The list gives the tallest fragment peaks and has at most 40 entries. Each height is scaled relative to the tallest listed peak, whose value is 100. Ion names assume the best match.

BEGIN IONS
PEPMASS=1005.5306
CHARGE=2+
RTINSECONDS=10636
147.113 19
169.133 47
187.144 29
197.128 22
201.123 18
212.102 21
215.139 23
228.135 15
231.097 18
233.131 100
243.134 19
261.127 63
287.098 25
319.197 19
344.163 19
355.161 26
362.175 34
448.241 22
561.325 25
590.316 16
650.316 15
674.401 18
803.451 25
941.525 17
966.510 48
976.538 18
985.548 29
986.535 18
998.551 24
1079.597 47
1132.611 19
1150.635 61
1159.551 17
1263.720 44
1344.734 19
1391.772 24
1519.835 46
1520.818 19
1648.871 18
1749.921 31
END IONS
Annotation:
147.11	y1
187.14	int. IT-CO
197.13	b2-CH4SO
215.14	int. IT
231.10	int. TE
233.13	a2
243.13	int. EI
261.13	b2
319.20	y3
344.16	b3-H2O
362.18	b3
448.24	y4
561.33	y5
674.40	y6
803.45	y7
966.51	y8
1079.60	y9
1132.61	y10-H2O
1150.64	y10
1263.72	y11
1391.77	y12
1519.84	y14
1648.87	y15
1749.92	y16
Best match: M[+15.9949]ITEGAQLALYEILEATK (99%)
Elemental formula: C89H148N20O30S; Precursor error: +3.8 ppm; Cleavages seen: 14 of 17; Taxon: Danio rerio; Measured neutral mass: 2009.047 Da

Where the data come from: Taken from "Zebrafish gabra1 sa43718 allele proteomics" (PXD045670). The sample derives from Danio rerio. The sample: material: whole brain homogenate. The sample was digested using trypsin. Tandem mass spectra were obtained on Q Exactive.